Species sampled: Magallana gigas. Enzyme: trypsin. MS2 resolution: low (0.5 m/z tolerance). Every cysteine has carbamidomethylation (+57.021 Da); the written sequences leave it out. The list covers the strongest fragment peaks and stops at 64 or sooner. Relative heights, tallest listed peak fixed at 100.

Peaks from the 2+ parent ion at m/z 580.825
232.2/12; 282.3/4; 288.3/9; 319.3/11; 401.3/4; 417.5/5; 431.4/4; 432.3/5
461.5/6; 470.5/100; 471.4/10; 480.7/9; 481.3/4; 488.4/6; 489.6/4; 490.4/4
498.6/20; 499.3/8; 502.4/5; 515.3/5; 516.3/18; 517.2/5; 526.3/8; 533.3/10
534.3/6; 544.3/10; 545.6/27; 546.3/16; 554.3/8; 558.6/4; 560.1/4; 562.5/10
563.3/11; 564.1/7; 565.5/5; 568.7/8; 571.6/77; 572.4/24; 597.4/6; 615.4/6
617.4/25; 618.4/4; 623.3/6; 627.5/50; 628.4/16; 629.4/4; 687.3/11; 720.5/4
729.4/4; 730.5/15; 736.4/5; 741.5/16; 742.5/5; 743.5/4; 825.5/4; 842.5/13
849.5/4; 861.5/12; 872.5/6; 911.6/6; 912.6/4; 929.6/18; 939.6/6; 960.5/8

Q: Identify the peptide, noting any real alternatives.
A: {"VTVMLANISGR": "99%"}

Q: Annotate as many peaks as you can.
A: precursor-H2O++ = 571.6, y6 = 617.4, b9 = 929.6, y5 = 546.3, y7 = 730.5, b8 = 842.5, y8 = 861.5, y2 = 232.2, y3 = 319.3, b5 = 544.3, y9 = 960.5, b5-H2O = 526.3, b6-H2O = 597.4, b6 = 615.4, b9-H2O = 911.6, y4 = 432.3, b8-NH3 = 825.5, b3-H2O = 282.3, y6 M+1 = 618.4, b7 = 729.4

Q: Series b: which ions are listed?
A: b5, b6, b7, b8 and b9.

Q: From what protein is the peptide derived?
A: Uncharacterized protein (A0A8W8IGH8), residues 89 to 99.

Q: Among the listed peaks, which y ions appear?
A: y2, y3, y4, y5, y6, y7, y8 and y9.

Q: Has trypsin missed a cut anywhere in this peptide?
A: The peptide contains none.